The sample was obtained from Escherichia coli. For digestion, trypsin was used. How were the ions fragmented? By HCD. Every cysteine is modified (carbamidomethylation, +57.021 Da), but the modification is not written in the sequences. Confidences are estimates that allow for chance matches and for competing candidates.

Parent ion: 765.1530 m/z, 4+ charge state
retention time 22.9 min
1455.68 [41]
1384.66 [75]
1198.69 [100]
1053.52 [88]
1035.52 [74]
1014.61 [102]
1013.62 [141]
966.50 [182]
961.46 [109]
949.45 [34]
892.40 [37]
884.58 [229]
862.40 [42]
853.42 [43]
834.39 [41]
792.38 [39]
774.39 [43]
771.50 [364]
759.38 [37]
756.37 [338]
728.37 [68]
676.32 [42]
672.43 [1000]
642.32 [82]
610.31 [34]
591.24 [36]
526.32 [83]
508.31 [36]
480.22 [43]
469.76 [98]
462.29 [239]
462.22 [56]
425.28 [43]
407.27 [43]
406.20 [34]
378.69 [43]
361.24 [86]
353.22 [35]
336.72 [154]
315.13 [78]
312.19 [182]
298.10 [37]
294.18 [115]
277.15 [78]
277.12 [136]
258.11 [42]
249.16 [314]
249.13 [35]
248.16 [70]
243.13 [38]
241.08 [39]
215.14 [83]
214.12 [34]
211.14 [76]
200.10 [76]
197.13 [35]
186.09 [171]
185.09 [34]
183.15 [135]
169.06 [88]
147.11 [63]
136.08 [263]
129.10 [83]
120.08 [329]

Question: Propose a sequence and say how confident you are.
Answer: YIEVHNPLSTTEAQFEGQEIVPITLTK
Conf.: 99%

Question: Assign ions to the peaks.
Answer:
mz,ion
147.11,y1
248.16,y2
361.24,y3
462.29,y4
672.43,y6
336.72,y6++
771.50,y7
884.58,y8
1013.62,y9
1198.69,y11
277.15,b2
406.20,b3
642.32,b5
756.37,b6
378.69,b6++
853.42,b7
966.50,b8
1053.52,b9
1384.66,b12
728.37,b13++
792.38,b14++
129.10,y1-H2O
1035.52,b9-H2O
249.16,a2
183.15,int. PL-CO
186.09,int. GQ
197.13,int. VP
200.10,int. AQ
211.14,int. PL
215.14,int. IT
243.13,int. IE
258.11,int. QE
277.12,int. FE
294.18,int. PIT-H2O
312.19,int. PIT
315.13,int. EGQ
425.28,int. PITL
480.22,int. EVHN
526.32,int. PITLT
120.08,imm. F
136.08,imm. Y

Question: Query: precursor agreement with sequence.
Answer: The mass error is +4.0 ppm, as the calculated m/z is 765.1499.